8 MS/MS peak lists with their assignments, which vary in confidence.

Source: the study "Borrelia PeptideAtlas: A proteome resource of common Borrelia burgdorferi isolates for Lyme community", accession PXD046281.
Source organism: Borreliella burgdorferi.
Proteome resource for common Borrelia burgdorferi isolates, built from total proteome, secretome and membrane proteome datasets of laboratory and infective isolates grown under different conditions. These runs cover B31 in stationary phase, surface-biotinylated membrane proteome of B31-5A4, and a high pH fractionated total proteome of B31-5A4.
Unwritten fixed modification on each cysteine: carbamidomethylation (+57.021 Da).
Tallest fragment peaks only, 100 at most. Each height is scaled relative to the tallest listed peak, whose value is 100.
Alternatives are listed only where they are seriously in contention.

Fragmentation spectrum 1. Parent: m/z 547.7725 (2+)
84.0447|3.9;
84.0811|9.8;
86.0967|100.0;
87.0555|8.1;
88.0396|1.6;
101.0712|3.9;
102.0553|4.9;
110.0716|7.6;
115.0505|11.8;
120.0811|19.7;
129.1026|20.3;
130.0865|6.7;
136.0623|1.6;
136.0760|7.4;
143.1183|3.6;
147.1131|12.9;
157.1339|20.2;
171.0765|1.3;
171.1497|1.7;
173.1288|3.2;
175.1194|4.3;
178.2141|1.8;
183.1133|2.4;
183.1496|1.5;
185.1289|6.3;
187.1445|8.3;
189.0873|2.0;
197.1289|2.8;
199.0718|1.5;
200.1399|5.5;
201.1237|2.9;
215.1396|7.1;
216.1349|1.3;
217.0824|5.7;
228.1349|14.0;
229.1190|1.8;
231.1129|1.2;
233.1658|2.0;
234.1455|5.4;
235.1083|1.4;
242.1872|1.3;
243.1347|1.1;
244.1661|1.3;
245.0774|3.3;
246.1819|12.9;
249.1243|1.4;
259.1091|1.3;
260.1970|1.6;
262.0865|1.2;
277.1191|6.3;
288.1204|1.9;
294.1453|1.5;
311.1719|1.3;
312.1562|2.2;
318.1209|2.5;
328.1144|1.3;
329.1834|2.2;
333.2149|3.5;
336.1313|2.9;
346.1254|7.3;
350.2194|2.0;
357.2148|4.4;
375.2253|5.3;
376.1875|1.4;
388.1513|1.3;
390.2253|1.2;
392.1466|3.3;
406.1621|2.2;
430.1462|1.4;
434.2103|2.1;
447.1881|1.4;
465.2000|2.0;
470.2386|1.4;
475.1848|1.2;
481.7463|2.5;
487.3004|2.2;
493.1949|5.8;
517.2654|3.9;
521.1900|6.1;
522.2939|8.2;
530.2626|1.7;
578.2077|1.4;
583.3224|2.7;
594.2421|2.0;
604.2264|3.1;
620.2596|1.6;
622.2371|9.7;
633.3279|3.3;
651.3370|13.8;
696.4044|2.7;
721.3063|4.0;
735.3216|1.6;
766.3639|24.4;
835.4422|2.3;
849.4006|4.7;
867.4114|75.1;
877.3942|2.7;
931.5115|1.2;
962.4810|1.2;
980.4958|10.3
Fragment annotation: 84.0447 -> Imm-E-H2O; 84.0811 -> Imm-K-NH3; 86.0967 -> Imm-L/I; 88.0396 -> Imm-D; 102.0553 -> Imm-E; 120.0811 -> Imm-F; 129.1026 -> y1-H2O+; 130.0865 -> y1-NH3+; 147.1131 -> y1+; 187.1445 -> IT-CO internal; 189.0873 -> TD-CO internal; 197.1289 -> IT-H2O internal; 199.0718 -> TD-H2O internal; 201.1237 -> EV-CO internal; 215.1396 -> IT internal; 217.0824 -> TD internal; 229.1190 -> EV internal; 245.0774 -> DE internal; 246.1819 -> y2+; 249.1243 -> EF-CO internal; 259.1091 -> EF-H2O internal; 277.1191 -> EF internal; 328.1144 -> TDE-H2O internal; 346.1254 -> TDE internal; 357.2148 -> y3-H2O+; 375.2253 -> y3+; 376.1875 -> FEV internal; 388.1513 -> EFE-H2O internal; 392.1466 -> DEF internal; 406.1621 -> EFE internal; 434.2103 -> y7++; 481.7463 -> y8-H2O++; 493.1949 -> TDEF internal; 521.1900 -> DEFE internal; 522.2939 -> y4+; 633.3279 -> y5-H2O+; 651.3370 -> y5+; 766.3639 -> y6+; 849.4006 -> y7-H2O+; 867.4114 -> y7+; 962.4810 -> y8-H2O+; 980.4958 -> y8+
Best match: (ac)-AITDEFEVK picked at isotope +1
Chance of being right: 90%
Stretches of unproven order: none

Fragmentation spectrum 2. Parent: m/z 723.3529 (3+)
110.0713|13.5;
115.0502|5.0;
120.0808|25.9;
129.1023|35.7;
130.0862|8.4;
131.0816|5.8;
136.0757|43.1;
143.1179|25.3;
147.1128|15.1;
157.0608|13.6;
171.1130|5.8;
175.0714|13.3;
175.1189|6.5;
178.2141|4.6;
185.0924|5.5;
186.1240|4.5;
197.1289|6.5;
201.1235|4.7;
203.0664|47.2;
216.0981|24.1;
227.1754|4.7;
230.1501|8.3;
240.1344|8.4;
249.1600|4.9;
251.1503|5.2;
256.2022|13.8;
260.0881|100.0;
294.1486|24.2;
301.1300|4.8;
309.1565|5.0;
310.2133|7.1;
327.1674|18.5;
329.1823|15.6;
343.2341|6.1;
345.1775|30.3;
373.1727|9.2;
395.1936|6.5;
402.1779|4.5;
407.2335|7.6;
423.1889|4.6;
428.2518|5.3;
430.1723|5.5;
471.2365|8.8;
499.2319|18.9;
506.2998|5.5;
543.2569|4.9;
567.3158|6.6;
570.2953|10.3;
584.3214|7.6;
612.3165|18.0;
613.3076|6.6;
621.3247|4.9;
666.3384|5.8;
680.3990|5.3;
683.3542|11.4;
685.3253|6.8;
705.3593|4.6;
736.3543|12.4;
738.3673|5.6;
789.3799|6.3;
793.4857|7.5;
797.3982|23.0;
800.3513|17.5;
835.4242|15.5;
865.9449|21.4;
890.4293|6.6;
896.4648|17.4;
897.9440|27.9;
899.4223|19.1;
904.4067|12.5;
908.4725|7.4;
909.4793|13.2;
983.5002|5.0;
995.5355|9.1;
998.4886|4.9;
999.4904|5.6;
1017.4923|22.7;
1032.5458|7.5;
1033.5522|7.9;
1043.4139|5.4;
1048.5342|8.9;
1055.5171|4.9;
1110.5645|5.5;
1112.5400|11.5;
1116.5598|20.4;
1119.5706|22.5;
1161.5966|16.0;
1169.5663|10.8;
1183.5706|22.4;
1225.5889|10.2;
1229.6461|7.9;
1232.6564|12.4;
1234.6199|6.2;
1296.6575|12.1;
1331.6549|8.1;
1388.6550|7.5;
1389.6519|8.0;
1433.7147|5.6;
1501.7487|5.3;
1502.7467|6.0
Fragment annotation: 110.0713 -> Imm-H; 129.1023 -> y1-H2O+; 130.0862 -> y1-NH3+; 136.0757 -> Imm-Y; 147.1128 -> y1+; 175.0714 -> a2+; 203.0664 -> b2+; 230.1501 -> y2-CH4SO+; 260.0881 -> b3+; 294.1486 -> y2+; 343.2341 -> y3-CH4SO+; 345.1775 -> a4+; 373.1727 -> b4+; 402.1779 -> TYH internal; 407.2335 -> y3+; 499.2319 -> PTYH internal; 506.2998 -> y4-CH4SO+; 570.2953 -> y4+; 612.3165 -> PTYHL internal; 621.3247 -> y5-CH4SO+; 683.3542 -> PTYHLA internal; 685.3253 -> y5+; 736.3543 -> y6-CH4SO+; 800.3513 -> y6+; 835.4242 -> y7-CH4SO+; 865.9449 -> y15-CH4SO++; 897.9440 -> y15++; 899.4223 -> y7+; 998.4886 -> y8+; 999.4904 -> y8+ isotope; 1048.5342 -> y9-CH4SO+; 1055.5171 -> b10+; 1112.5400 -> y9+; 1119.5706 -> y10-CH4SO+; 1169.5663 -> b11+; 1183.5706 -> y10+; 1232.6564 -> y11-CH4SO+; 1296.6575 -> y11+; 1433.7147 -> y12+
Best match: SDGLPTYHLANVVDDYLM(ox)K picked at isotope +1
Chance of being right: 99%
Stretches of unproven order: S1-D2, P5-Y7

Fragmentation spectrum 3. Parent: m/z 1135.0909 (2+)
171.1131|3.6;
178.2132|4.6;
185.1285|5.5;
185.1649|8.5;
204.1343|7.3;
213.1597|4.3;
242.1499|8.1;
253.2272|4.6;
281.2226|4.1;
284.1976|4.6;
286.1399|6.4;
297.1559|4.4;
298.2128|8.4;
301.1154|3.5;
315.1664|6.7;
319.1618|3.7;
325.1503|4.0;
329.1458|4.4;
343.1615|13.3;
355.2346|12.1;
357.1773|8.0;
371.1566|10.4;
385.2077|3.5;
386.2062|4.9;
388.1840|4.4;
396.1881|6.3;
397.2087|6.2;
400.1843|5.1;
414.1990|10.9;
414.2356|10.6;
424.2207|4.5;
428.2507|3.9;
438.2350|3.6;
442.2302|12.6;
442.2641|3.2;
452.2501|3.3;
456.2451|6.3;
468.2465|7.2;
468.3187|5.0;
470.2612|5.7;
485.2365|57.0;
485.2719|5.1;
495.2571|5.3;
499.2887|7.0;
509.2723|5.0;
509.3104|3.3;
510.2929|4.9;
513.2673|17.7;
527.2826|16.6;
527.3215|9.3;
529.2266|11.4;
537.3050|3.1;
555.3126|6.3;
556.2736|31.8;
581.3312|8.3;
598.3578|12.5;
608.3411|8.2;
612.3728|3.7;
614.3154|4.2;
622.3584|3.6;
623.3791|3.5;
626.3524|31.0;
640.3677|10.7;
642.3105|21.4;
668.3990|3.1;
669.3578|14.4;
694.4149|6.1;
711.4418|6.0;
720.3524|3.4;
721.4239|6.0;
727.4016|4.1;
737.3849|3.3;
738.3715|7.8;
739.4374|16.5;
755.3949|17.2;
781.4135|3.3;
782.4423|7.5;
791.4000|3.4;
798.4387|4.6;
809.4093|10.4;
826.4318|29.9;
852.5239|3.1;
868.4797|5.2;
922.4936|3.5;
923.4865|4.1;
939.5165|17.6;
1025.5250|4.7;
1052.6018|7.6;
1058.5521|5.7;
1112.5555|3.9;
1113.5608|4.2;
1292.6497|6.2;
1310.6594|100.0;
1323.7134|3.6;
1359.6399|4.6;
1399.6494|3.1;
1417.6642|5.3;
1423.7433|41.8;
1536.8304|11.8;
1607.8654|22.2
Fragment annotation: no assignments
Best match: no peptide assigned

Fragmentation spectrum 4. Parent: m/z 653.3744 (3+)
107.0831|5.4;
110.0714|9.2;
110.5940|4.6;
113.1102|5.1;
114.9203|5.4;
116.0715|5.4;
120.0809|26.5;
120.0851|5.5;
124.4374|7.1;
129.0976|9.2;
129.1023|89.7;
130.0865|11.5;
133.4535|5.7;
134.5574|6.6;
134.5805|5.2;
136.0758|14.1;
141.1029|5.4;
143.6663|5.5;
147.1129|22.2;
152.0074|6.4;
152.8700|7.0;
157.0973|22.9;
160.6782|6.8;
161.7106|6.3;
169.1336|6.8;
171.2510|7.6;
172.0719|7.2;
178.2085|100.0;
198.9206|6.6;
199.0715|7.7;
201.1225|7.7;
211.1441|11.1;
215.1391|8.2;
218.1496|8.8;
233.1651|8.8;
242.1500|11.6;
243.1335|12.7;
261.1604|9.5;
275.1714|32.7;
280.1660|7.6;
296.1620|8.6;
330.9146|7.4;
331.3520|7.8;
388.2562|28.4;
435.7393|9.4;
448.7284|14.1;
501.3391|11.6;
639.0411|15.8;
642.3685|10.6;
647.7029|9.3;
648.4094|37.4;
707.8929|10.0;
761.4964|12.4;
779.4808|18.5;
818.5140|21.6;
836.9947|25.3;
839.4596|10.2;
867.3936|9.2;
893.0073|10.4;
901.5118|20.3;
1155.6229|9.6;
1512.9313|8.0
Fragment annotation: 120.0809 -> Imm-F; 129.1023 -> y1-H2O+; 130.0865 -> y1-NH3+; 147.1129 -> y1+; 201.1225 -> y2-NH3+; 218.1496 -> y2+; 242.1500 -> IGA internal; 275.1714 -> y3+; 388.2562 -> y4+; 501.3391 -> y5+; 648.4094 -> y6+; 761.4964 -> y7+; 779.4808 -> y14++; 818.5140 -> y8+; 836.9947 -> y15++; 893.0073 -> y16-NH3++; 901.5118 -> y16++
Best match: (ac)-LEDIRKDINGLFIIGAK picked at isotope +1
Chance of being right: 99%
Stretches of unproven order: I4-N9

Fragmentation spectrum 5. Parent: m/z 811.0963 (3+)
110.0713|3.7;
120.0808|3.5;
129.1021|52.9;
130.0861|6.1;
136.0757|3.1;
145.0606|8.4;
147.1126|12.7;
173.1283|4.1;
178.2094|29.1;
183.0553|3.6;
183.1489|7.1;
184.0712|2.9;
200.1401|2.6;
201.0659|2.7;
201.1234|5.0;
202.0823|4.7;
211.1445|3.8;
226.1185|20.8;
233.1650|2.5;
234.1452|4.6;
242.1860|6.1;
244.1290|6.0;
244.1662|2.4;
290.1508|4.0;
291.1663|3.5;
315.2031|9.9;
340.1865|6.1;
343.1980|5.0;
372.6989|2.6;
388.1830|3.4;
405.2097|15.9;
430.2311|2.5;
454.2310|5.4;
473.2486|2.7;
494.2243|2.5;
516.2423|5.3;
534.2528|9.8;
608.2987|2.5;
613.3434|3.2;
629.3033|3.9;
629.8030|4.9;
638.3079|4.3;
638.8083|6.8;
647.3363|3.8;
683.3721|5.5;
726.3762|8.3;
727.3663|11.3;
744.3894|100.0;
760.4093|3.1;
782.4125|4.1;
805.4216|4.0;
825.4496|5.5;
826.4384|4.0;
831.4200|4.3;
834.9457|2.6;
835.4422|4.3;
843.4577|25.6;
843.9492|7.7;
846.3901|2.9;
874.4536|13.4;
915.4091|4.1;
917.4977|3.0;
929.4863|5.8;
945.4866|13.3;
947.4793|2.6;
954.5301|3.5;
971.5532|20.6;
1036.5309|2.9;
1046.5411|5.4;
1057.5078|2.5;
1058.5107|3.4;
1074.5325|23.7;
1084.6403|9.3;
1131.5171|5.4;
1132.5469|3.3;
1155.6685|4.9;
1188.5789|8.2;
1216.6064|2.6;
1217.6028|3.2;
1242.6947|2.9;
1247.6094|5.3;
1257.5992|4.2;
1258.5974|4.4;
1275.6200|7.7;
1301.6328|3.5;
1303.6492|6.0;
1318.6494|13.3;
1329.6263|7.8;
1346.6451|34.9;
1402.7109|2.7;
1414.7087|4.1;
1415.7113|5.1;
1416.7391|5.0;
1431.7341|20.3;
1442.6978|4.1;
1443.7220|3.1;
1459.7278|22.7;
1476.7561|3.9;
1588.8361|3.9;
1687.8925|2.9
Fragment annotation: 120.0808 -> Imm-F; 129.1021 -> y1-H2O+; 130.0861 -> y1-NH3+; 145.0606 -> GS internal; 147.1126 -> y1+; 183.1489 -> PL-CO internal; 184.0712 -> NS-H2O internal; 202.0823 -> NS internal; 211.1445 -> PL internal; 234.1452 -> y2+; 242.1860 -> IK internal; 291.1663 -> y3+; 340.1865 -> PLE internal; 372.6989 -> y7++; 388.1830 -> y4-NH3+; 405.2097 -> y4+; 454.2310 -> PLEN internal; 473.2486 -> b8++; 516.2423 -> y5-H2O+; 534.2528 -> y5+; 613.3434 -> b5+; 629.8030 -> b11-NH3++; 638.3079 -> b11++; 638.8083 -> b11++ isotope; 647.3363 -> y6+; 726.3762 -> y7-H2O+; 727.3663 -> y7-NH3+; 744.3894 -> y7+; 760.4093 -> b6+; 825.4496 -> y8-H2O+; 826.4384 -> y8-NH3+; 834.9457 -> b15-H2O++; 835.4422 -> b15-NH3++; 843.4577 -> y8+; 843.9492 -> b15++; 874.4536 -> b7+; 917.4977 -> a8+; 945.4866 -> b8+; 954.5301 -> y9-NH3+; 971.5532 -> y9+; 1036.5309 -> y19-NH3++; 1046.5411 -> a9+; 1057.5078 -> b9-NH3+; 1058.5107 -> b9-NH3+ isotope; 1074.5325 -> b9+; 1084.6403 -> y10+; 1155.6685 -> y11+; 1188.5789 -> b10+; 1242.6947 -> y12+; 1247.6094 -> a11+; 1257.5992 -> b11-H2O+; 1258.5974 -> b11-NH3+; 1275.6200 -> b11+; 1318.6494 -> a12+; 1329.6263 -> b12-NH3+; 1346.6451 -> b12+; 1431.7341 -> a13+; 1442.6978 -> b13-NH3+; 1443.7220 -> b13-NH3+ isotope; 1459.7278 -> b13+
Best match: (ac)-TVVN(deam)RFNAENSAIKVPLENGSK picked at isotope +1
Chance of being right: 90%
Other candidates: (ac)-TVVNRFN(deam)AENSAIKVPLENGSK picked at isotope +1 (confidence 5%)
Too few site-determining ions to place the modification firmly.
Stretches of unproven order: T1-R5

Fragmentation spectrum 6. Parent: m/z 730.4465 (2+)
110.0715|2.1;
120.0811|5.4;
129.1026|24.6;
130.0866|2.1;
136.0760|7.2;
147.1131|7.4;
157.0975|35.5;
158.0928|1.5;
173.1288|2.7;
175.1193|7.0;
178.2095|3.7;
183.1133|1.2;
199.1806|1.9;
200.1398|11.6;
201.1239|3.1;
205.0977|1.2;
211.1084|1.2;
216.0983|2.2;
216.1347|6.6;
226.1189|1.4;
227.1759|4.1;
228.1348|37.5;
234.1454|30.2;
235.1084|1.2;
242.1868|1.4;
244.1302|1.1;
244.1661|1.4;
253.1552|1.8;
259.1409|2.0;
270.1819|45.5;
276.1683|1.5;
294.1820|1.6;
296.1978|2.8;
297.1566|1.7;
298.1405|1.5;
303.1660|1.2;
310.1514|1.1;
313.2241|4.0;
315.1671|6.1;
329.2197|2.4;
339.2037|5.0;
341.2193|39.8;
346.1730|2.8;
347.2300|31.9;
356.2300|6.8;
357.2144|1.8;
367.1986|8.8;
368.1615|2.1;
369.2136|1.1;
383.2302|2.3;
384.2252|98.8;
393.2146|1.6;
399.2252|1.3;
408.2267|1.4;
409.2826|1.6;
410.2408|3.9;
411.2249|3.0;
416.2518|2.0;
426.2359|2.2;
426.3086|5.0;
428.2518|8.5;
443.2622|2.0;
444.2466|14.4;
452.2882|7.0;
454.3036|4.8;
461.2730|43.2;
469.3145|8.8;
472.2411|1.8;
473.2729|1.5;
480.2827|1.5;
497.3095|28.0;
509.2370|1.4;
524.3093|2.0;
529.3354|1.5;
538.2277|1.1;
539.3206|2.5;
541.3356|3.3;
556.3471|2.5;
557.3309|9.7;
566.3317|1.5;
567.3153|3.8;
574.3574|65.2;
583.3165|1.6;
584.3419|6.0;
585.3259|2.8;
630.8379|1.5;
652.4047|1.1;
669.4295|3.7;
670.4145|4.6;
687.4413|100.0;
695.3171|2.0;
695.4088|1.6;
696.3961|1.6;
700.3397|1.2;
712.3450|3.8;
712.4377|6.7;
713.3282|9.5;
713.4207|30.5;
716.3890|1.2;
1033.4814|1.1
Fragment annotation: 120.0811 -> Imm-F; 129.1026 -> y1-H2O+; 130.0866 -> y1-NH3+; 147.1131 -> y1+; 200.1398 -> a2+; 211.1084 -> b2-NH3+; 216.1347 -> y2-H2O+; 228.1348 -> b2+; 234.1454 -> y2+; 313.2241 -> a3+; 329.2197 -> y3-H2O+; 341.2193 -> b3+; 347.2300 -> y3+; 426.3086 -> a4+; 454.3036 -> b4+; 461.2730 -> LFIS internal
Best match: NLLLN(deam)RKLFISK
Chance of being right: 85%
Other candidates: something else (confidence 15%)
Stretches of unproven order: N1-L2, N5-F9

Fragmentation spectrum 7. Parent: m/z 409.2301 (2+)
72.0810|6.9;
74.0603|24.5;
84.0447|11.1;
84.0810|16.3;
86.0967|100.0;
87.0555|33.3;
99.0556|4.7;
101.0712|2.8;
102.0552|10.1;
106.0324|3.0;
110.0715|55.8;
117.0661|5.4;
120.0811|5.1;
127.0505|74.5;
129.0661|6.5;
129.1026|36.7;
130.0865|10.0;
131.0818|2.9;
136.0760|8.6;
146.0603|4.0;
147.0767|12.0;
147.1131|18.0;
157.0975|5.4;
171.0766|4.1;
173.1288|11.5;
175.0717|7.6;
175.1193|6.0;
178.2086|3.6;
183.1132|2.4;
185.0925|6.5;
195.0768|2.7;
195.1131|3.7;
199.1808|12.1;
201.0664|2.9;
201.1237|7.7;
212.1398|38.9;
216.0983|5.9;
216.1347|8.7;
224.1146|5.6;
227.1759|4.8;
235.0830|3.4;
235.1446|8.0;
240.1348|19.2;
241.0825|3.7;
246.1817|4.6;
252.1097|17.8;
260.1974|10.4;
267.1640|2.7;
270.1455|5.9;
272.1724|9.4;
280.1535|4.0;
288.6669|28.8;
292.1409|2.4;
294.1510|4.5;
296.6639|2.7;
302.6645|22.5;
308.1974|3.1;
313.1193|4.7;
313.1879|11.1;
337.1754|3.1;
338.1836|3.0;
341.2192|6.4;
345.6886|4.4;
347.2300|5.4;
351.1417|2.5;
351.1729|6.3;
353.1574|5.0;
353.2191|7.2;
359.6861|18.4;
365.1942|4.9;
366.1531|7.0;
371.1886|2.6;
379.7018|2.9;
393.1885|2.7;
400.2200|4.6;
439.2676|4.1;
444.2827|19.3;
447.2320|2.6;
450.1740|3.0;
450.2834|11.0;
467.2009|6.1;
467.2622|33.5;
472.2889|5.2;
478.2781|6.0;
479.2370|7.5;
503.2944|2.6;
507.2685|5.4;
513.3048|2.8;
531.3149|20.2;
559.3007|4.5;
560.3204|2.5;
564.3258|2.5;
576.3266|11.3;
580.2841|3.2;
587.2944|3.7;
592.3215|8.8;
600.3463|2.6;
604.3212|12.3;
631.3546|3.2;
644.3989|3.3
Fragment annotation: no assignments
Best match: none found

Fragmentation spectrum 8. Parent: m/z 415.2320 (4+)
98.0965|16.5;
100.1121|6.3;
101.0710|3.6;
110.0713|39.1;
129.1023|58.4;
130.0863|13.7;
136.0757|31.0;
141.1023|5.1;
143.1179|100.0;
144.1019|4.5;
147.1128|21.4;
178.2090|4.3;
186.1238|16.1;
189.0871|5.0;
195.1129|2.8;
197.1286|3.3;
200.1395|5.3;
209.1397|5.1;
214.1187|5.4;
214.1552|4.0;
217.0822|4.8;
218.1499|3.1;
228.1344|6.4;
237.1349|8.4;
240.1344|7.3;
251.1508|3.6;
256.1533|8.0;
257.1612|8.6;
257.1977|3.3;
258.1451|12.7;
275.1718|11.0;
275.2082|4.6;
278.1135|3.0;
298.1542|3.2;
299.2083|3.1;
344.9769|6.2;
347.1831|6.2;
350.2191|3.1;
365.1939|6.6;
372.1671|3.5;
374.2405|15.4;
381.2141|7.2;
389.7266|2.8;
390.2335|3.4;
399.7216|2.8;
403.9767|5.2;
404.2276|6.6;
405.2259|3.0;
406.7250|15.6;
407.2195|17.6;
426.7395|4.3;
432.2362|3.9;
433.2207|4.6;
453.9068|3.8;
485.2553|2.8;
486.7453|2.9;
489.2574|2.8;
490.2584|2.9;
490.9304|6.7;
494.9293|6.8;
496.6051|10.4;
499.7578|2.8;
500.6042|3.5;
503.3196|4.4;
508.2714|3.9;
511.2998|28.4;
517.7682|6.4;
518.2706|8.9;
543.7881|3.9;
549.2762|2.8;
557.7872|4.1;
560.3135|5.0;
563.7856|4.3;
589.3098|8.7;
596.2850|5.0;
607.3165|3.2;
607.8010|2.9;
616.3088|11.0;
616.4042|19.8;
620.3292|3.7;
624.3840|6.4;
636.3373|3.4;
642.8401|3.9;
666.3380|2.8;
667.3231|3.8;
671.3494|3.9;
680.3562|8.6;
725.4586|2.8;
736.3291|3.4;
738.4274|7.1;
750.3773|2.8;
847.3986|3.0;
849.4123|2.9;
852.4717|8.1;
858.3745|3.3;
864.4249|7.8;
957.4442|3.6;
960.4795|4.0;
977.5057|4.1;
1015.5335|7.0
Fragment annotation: no assignments
Best match: no reliable match